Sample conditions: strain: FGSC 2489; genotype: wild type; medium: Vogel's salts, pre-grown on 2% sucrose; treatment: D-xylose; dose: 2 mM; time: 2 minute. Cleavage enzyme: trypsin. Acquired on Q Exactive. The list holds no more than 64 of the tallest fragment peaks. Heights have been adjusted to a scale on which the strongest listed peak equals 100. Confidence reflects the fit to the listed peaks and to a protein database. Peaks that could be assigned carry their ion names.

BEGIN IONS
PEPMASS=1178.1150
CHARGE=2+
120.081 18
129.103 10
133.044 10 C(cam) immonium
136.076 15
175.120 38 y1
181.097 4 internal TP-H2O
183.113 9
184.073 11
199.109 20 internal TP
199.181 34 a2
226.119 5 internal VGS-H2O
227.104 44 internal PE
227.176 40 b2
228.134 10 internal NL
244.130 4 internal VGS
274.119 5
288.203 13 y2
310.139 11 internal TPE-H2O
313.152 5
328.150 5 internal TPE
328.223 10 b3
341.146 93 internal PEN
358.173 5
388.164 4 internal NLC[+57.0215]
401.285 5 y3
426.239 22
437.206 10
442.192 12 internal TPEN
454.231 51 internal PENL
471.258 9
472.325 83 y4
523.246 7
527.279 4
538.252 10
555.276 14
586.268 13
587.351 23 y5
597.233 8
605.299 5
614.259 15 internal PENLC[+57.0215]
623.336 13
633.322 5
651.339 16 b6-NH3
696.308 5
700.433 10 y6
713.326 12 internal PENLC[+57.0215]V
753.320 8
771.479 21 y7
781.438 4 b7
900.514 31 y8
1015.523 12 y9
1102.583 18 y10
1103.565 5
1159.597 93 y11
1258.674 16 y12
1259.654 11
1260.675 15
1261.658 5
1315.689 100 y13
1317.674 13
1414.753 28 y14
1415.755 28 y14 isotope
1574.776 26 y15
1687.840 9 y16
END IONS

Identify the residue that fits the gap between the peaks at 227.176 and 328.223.
Observed 101.047, residue mass 101.048, matched to threonine (T).

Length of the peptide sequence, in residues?
The peptide is 22 residues long.

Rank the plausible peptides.
* LLTPENLC[+57.0215]VGVGSDEAIDALLR	99%

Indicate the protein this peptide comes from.
histidinol-phosphate transaminase (NCU06360, Q7S9U6), residues 95 to 116.

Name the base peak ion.
Identity of m/z 1315.689: y13 - the last 13 residues (GVGSDEAIDALLR), charge 1+.

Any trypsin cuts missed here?
No, none.

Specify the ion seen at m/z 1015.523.
The ion y9 accounts for m/z 1015.523: the last 9 residues (DEAIDALLR), charge 1+.